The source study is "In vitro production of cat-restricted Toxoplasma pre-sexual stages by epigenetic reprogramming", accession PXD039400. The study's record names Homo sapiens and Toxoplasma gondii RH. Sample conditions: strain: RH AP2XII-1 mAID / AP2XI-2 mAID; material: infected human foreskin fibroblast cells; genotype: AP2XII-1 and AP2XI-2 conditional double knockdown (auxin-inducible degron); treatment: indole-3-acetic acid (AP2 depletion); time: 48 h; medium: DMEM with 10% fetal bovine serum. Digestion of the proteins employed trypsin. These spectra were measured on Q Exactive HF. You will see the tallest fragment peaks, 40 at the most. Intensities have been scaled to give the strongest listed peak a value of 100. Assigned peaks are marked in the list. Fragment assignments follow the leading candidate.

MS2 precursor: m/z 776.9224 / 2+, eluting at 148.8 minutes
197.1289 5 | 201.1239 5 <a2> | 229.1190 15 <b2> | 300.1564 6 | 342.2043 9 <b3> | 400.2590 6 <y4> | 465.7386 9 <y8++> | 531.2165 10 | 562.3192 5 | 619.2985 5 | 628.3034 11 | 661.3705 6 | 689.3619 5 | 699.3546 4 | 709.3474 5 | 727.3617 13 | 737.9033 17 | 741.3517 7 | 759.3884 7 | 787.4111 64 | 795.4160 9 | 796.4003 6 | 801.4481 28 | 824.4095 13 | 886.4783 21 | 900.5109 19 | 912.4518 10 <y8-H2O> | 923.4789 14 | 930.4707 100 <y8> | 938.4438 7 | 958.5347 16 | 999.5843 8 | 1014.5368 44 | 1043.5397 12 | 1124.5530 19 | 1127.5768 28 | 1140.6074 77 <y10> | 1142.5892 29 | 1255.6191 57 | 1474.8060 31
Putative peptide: VELAPLPSW(+31.99)QPVGK (doubtful)
Neutral mass: 1551.830 Da